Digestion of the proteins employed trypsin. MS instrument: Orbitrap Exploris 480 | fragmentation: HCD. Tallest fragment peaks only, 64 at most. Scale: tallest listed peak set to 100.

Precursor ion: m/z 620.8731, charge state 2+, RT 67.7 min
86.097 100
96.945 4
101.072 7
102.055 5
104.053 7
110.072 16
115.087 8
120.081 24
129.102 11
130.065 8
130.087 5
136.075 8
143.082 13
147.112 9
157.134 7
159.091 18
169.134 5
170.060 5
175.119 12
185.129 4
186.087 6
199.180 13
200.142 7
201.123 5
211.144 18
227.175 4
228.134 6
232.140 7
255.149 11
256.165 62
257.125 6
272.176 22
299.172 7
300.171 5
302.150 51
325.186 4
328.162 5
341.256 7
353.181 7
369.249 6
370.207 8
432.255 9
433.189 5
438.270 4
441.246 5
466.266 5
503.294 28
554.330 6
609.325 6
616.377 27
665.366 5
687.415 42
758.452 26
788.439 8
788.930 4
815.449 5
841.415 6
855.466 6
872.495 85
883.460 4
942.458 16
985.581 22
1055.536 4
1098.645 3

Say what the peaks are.
86.10 -> immonium L/I, 115.09 -> a2, 143.08 -> b2, 157.13 -> internal AL-CO, 175.12 -> y1, 185.13 -> internal AL, 186.09 -> internal NA, 199.18 -> internal LI-CO, 201.12 -> internal TV, 227.18 -> internal LI, 228.13 -> internal IN, 232.14 -> y2, 256.17 -> b3, 257.13 -> internal NAA, 299.17 -> internal INA, 341.26 -> a4, 369.25 -> b4, 370.21 -> internal INAA, 432.26 -> y4, 466.27 -> b5-NH3, 503.29 -> y5, 554.33 -> b6, 616.38 -> y6, 687.42 -> y7, 758.45 -> y8, 855.47 -> y9-NH3, 872.50 -> y9, 985.58 -> y10

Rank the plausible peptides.
AALINAAIATVGR
Match confidence: 99%

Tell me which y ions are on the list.
y1, y2, y4, y5, y6, y7, y8, y9 and y10.